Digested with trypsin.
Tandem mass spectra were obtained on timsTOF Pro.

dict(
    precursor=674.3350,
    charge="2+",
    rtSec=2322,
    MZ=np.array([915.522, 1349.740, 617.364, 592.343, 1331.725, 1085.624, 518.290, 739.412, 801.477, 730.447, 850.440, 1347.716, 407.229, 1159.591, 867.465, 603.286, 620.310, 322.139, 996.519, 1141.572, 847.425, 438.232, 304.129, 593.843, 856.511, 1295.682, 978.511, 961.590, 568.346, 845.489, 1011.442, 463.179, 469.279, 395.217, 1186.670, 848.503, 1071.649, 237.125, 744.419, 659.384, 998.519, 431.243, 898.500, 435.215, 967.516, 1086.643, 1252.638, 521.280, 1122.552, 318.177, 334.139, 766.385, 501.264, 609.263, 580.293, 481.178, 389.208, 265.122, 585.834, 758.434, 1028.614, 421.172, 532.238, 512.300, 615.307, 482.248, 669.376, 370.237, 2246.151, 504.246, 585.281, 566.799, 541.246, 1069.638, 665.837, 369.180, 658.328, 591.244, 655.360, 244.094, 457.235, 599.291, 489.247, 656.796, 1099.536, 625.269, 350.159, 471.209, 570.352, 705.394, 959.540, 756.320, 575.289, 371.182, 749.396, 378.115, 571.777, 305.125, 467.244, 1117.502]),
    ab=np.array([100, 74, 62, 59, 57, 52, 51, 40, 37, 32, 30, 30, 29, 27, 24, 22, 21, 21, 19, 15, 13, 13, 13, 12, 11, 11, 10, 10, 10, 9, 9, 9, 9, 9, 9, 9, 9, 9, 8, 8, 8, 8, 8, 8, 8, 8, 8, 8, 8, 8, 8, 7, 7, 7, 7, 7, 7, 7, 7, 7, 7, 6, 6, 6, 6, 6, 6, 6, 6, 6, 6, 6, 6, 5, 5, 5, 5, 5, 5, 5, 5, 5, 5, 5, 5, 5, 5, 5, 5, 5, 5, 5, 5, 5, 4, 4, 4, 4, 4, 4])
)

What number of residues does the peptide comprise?
It contains 11 residues.

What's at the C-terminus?
K = lysine.

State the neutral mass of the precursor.
1346.655 Da. Working: subtract the proton mass 1.00728 from the m/z, then multiply by 2.

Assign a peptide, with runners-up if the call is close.
STYEQFGFQLK - 99%

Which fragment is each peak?
- b3-H2O+, 334.139
- internal-YEQ, 421.172
- b4-H2O+, 463.179
- y4-NH3+, 518.290
- y9-NH3++, 571.777
- y9++, 580.293
- b5-H2O+, 591.244
- y5+, 592.343
- b5+, 609.263
- y6+, 739.412
- b6+, 756.320
- y7-NH3+, 850.440
- y7+, 867.465
- y8-H2O+, 978.511
- y8+, 996.519
- y9-H2O+, 1141.572
- y9+, 1159.591